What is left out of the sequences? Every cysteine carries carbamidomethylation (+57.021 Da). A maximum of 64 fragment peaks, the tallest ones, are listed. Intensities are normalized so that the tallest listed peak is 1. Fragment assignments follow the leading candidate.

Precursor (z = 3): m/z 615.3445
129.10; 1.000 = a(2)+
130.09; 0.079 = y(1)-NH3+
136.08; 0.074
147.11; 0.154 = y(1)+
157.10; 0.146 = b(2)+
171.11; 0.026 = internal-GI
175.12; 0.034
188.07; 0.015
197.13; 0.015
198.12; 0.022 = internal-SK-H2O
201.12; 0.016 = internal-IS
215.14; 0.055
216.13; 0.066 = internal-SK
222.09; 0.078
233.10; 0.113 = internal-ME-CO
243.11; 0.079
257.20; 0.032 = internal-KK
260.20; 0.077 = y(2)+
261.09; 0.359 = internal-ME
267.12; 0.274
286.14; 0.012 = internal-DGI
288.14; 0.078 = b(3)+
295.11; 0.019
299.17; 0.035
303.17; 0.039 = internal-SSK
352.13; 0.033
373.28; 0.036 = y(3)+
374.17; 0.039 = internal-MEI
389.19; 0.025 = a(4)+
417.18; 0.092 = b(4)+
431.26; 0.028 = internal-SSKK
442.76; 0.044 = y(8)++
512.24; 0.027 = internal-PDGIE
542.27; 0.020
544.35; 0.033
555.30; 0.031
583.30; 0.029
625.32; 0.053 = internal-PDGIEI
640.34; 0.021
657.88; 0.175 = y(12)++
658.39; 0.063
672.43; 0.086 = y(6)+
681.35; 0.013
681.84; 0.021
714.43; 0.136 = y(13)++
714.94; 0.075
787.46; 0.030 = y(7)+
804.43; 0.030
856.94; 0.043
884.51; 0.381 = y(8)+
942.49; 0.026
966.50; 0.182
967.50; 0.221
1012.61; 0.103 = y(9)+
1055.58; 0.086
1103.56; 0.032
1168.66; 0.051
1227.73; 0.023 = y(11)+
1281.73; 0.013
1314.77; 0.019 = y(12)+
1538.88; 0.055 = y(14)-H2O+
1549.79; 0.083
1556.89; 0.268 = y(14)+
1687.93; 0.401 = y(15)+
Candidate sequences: {"GVMEISSKKPDGIEIIK": "99%"}
PTMs: none; Chemical formula: C81H142N20O26S; Explained intensity: 70%; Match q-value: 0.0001; Species: Nitrososphaera viennensis; Neutral mass: 1843.012 Da; Order not fixed by the main ion series: G1-V2, S7-K8, G12-E14

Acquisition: Species of origin: Nitrososphaera viennensis EN76. The proteins underwent trypsin digestion. Source instrument: Q Exactive Plus. Note that fragments of known charge are reported as if singly charged.